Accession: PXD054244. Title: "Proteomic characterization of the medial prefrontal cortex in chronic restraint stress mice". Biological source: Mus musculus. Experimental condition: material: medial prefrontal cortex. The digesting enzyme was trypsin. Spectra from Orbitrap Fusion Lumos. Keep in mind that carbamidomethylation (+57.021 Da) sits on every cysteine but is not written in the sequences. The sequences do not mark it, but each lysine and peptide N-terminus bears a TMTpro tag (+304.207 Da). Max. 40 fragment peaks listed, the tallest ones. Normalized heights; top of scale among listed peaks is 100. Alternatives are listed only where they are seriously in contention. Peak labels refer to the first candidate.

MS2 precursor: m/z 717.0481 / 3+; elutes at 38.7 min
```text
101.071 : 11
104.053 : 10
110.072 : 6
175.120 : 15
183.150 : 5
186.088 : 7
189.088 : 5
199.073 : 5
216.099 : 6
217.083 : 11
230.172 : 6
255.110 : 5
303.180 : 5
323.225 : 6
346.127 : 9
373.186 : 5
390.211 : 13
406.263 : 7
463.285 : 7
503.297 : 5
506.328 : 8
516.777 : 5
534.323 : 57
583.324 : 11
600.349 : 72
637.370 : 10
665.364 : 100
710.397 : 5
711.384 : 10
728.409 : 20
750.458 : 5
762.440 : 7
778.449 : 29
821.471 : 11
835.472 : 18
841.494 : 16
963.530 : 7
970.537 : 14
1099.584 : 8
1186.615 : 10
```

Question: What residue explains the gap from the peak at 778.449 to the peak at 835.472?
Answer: A gap of 57.023 fits glycine (G), residue mass 57.021.

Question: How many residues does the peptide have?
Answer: The peptide is 17 residues long.

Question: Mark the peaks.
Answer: 175.120 = y1 +R, 303.180 = y2 +Q, 390.211 = y3 +S, 503.297 = y4 +L, 600.349 = y5 +P, 728.409 = y6 +Q, 841.494 = y7 +L, 970.537 = y8 +E, 1099.584 = y9 +E, 1186.615 = y10 +S, 406.263 = b1 +T, 463.285 = b2 +G, 534.323 = b3 +A, 665.364 = b4 +M, 778.449 = b5 +L, 835.472 = b6 +G, 963.530 = b7 +Q, 373.186 = y3-NH3, 583.324 = y5-NH3, 710.397 = y6-H2O, 506.328 = a3, 637.370 = a4, 750.458 = a5, 186.088 = GQ internal, 189.088 = SE-CO internal, 199.073 = SE-H2O internal, 216.099 = QS internal, 217.083 = SE internal, 346.127 = SEE internal, 101.071 = immonium Q, 104.053 = immonium M

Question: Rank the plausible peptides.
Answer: TGAMLGQSEELQPLSQR (very high, 99%)